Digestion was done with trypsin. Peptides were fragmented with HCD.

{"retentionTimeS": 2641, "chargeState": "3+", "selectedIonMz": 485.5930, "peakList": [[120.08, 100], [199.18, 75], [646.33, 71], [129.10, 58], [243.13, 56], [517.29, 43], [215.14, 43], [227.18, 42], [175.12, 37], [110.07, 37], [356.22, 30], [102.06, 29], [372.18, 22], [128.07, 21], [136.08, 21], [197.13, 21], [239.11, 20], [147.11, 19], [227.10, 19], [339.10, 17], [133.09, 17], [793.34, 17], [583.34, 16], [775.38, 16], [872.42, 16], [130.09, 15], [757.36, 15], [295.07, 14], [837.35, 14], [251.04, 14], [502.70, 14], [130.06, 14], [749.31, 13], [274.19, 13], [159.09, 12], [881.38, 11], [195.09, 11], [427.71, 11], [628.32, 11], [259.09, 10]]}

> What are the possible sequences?
IIEINPEEGWVR (confidence 99%)

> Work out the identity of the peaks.
199.18 = a2, 646.33 = y5, 517.29 = y4, 227.18 = b2, 175.12 = y1, 356.22 = b3, 102.06 = immonium E, 583.34 = b5, 775.38 = y6, 872.42 = y7, 757.36 = y6-H2O, 274.19 = y2, 159.09 = immonium W, 427.71 = y7-H2O^2, 628.32 = y5-H2O

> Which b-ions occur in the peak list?
b2, b3 and b5.

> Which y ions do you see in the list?
y1, y2, y4, y5, y6 and y7.